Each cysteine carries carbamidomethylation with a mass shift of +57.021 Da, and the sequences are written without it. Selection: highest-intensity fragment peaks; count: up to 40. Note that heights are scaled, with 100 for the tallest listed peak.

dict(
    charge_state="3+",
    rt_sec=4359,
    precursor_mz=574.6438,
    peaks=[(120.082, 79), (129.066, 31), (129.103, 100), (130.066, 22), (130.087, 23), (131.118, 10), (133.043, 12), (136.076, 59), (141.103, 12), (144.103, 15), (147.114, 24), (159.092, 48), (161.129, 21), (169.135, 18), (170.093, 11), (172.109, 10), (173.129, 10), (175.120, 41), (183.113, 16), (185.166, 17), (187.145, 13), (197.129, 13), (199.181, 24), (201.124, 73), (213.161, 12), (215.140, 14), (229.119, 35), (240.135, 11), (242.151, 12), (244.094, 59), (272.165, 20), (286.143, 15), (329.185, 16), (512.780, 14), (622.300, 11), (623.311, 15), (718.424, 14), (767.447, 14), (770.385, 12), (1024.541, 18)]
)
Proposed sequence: AGDILDLGAEHNIIE[+14.0157]K
ID confidence: weak
Identified fragments: 129.07 b_2 | 129.10 y_1-H2O | 130.09 y_1-NH3 | 147.11 y_1 | 242.15 LGA internal | 244.09 b_3 | 272.17 y_2-H2O | 286.14 GDI internal | 512.78 y_9^2 | 767.45 y_6 | 1024.54 y_9

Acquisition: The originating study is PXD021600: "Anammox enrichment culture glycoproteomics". Species listed for the study: Candidatus Kuenenia stuttgartensis and Candidatus Brocadia sapporoensis. Proteolytic enzyme: trypsin. For these measurements the instrument was Q Exactive and fragmentation was done by HCD.